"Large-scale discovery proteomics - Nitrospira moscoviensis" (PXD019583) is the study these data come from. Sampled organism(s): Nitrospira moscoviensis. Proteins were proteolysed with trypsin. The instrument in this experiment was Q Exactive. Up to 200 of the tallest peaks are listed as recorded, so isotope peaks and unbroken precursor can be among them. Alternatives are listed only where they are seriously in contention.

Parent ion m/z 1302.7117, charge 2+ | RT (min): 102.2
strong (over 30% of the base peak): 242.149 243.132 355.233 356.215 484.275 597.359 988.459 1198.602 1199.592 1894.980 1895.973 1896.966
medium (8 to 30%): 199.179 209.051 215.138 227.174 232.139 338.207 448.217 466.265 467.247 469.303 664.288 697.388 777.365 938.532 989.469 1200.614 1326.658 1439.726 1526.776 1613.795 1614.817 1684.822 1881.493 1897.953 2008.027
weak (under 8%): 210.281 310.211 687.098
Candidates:
* IEILQLPLASSLQPIPNLSESEGR (99%)
Mass error: -3.1 ppm
Intensity explained: 83%
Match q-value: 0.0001
Fragment matches: 199.179 -> internal IL-CO; 215.138 -> a2; 227.174 -> internal IL; 232.139 -> y2; 242.149 -> internal LQ; 243.132 -> b2; 338.207 -> b3-H2O; 355.233 -> internal ILQ; 356.215 -> b3; 448.217 -> y4; 469.303 -> b4; 484.275 -> internal EILQ; 597.359 -> b5; 664.288 -> y6; 777.365 -> y7; 988.459 -> y9; 989.469 -> y9 isotope; 1198.602 -> y11; 1326.658 -> y12; 1439.726 -> y13; 1526.776 -> y14; 1613.795 -> y15; 1684.822 -> y16; 1894.980 -> y18; 1895.973 -> y18 isotope; 1896.966 -> y18 2nd isotope; 2008.027 -> y19